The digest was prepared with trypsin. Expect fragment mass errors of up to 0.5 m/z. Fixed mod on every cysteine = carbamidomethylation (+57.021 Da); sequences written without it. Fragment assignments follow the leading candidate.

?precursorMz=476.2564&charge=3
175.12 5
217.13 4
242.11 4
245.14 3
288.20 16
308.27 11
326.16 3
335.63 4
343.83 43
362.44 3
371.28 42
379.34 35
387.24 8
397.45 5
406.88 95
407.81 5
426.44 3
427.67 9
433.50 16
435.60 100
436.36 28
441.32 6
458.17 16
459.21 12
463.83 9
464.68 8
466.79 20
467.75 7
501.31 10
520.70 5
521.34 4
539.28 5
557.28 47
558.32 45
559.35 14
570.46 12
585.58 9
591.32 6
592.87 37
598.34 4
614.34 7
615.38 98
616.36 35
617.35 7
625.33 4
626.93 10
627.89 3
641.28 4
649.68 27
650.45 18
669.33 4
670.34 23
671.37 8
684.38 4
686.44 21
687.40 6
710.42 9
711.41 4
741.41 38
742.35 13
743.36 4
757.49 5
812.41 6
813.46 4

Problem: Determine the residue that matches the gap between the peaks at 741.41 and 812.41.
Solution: The residue mass of alanine (A) is 71.04, which matches the gap of 71.00.

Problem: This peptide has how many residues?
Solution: 15 amino acid residues.

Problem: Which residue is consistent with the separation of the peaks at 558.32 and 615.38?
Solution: A gap of 57.06 fits glycine (G), residue mass 57.02.

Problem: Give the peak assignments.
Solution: 175.12 y1, 288.20 y2, 308.27 y6++, 343.83 y7++, 371.28 b8++, 379.34 y8++, 406.88 b9++, 435.60 b10++ or y9++, 458.17 b5, 463.83 b11++, 501.31 y4, 539.28 b6-H2O, 557.28 b6, 558.32 y5, 559.35 y5 M+1, 570.46 b13++, 585.58 y12++, 598.34 y6-NH3, 615.38 y6, 616.36 y6 M+1, 626.93 b14++, 649.68 y13++, 670.34 b7, 671.37 b7 M+1, 686.44 y7, 687.40 y7 M+1, 741.41 b8, 742.35 b8 M+1, 757.49 y8, 812.41 b9, 813.46 b9 M+1

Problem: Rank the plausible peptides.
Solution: {"GAEEAVLAAGGNVLR": "99%"}